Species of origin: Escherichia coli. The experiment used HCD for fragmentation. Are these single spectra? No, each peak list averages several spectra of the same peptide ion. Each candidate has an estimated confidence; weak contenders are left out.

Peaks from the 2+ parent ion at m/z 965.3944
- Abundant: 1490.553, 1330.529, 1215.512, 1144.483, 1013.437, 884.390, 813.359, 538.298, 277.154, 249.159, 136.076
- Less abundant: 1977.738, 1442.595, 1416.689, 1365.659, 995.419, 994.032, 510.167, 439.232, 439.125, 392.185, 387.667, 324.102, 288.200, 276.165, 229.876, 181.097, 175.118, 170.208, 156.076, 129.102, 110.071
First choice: YLYC(cam)DAMEAC(cam)DVYTR (0.99)
Mods: carbamidomethylation on C4 and carbamidomethylation on C10 | Chemical formula: C82H120N20O28S3 | Intensity explained: 83% | Backbone bonds with an ion: 12 of 14 | Protein: Glutaminase 1 (glsA1, P77454) | Organism: Escherichia coli
Assigned peaks:
136.076 imm Y
175.118 y1
249.159 a2
276.165 y2
277.154 b2
324.102 internal-YC(cam)
439.125 internal-YC(cam)D
439.232 y3
510.167 internal-YC(cam)DA
538.298 y4
813.359 y6
884.390 y7
995.419 y8-H2O
1013.437 y8
1144.483 y9
1215.512 y10
1330.529 y11
1490.553 y12